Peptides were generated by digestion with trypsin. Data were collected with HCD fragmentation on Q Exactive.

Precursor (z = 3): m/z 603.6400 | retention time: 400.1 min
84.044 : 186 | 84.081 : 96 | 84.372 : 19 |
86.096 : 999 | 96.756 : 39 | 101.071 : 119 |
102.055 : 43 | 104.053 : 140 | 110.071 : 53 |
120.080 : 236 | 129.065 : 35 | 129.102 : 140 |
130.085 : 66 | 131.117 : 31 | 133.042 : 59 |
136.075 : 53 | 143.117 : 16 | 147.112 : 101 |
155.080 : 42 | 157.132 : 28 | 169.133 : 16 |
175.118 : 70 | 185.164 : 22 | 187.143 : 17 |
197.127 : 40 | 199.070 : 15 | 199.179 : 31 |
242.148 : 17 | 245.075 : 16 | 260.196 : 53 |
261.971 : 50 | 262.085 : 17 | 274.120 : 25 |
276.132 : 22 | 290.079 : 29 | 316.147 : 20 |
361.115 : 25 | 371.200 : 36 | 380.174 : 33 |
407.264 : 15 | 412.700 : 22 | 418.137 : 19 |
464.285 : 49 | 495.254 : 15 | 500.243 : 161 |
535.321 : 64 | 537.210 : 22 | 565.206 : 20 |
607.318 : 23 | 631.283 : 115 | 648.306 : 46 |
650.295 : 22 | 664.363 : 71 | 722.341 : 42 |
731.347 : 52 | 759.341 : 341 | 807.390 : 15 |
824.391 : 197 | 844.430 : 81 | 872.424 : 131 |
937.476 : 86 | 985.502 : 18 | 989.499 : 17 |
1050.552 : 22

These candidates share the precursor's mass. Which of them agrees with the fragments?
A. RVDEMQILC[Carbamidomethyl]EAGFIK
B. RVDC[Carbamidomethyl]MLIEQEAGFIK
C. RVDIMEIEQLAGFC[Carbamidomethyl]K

Candidate A: RVDEMQILC[Carbamidomethyl]EAGFIK. b and y ion matches: 18 for A, 7 for B and 2 for C.

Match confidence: near certain
Peak annotations: 84.044 immonium E-H2O | 84.081 immonium K-NH3 | 86.096 immonium L/I | 101.071 immonium Q | 102.055 immonium E | 104.053 immonium M | 120.080 b2-NH3^2 | 129.065 int. AG | 129.102 y1-H2O | 130.085 y1-NH3 | 133.042 immonium C(cam) | 147.112 y1 | 242.148 int. QI | 245.075 int. DE | 260.196 y2 | 262.085 int. C[Carbamidomethyl]E-CO | 274.120 int. LC[Carbamidomethyl] | 276.132 int. AGF | 290.079 int. C[Carbamidomethyl]E | 316.147 b5^2 | 361.115 int. C[Carbamidomethyl]EA | 371.200 b3 | 380.174 b6^2 | 407.264 y3 | 412.700 y7^2 | 418.137 int. C[Carbamidomethyl]EAG | 464.285 y4 | 500.243 b4 | 535.321 y5 | 631.283 b5 | 664.363 y6 | 731.347 a6 | 759.341 b6 | 824.391 y7 | 844.430 a7 | 872.424 b7 | 937.476 y8 | 985.502 b8 | 1050.552 y9